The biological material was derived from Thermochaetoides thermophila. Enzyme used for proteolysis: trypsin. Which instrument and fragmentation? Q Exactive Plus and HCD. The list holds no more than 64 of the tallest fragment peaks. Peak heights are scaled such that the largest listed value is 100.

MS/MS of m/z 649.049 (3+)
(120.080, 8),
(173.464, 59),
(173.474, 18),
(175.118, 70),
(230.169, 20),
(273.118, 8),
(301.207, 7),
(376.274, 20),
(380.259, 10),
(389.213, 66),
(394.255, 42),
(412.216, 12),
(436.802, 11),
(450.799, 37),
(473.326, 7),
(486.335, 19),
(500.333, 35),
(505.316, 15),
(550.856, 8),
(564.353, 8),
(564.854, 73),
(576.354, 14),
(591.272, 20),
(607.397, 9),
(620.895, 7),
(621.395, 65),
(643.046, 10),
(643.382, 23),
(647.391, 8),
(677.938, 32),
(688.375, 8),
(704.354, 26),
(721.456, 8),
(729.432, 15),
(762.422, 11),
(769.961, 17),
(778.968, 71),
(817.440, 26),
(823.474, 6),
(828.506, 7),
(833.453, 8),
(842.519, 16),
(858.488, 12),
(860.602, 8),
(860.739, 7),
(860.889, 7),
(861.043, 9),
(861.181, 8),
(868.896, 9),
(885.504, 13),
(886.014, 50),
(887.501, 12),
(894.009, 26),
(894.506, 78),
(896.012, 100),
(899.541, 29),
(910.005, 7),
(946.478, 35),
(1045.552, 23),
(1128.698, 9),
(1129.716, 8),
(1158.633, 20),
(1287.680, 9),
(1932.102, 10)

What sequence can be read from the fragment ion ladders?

Charge 3+ and m/z 649.049 put the neutral mass of the precursor at 1944.125 Da.

The y series is read from the C-terminus and starts from water plus a proton (19.018):
y1 175.118: +156.100 = R
y3 389.213: +214.095 = maybe D + V; order not shown
y5 591.272: +202.059 = maybe A + M, or D + S; order not shown
y6 704.354: +113.082 = L/I
y7 817.440: +113.086 = L/I
y8 946.478: +129.038 = E
y9 1045.552: +99.074 = V
y10 1158.633: +113.081 = L/I
y11 1287.680: +129.047 = E
What is left from the last y ion to MH+: 657.45 = maybe A + K(+229.16), after taking off the terminal +229.16; order not shown

b series, read from the N-terminus, starting from a proton (1.007):
b1 301.207: +300.200 = A with the terminal +229.16
b(n) 1128.698: +827.491 = an unresolved gap

Between the cleavages of b 301.207 and y 1287.680, by the precursor mass: 357.25 = K(+229.16)

From these steps alone: [+229.1629]-AK[+229.1629]ELVELL{202.059}{214.095}R. Any L could be I.

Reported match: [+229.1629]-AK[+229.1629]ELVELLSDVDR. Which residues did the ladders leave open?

SD accounts for the 202.059 gap (calc. 202.059).
VD accounts for the 214.095 gap (calc. 214.095).
The whole peptide comes to 1944.130 Da, against 1944.125 measured.

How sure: confident
Peak identities: y1 at 175.118; cleaved tag at 230.169; y2-NH3 at 273.118; b1 at 301.207; y3 at 389.213; b3(2+) at 394.255; b4(2+) at 450.799; b5(2+) at 500.333; b6(2+) at 564.854; y5 at 591.272; b7(2+) at 621.395; p-H2O(3+) at 643.046; b8(2+) at 677.938; y6 at 704.354; b9(2+) at 721.456; b10-H2O(2+) at 769.961; b10(2+) at 778.968; y7 at 817.440; b11(2+) at 828.506; b12(2+) at 886.014; y8 at 946.478; y9 at 1045.552; b6 at 1128.698; y10 at 1158.633; y11 at 1287.680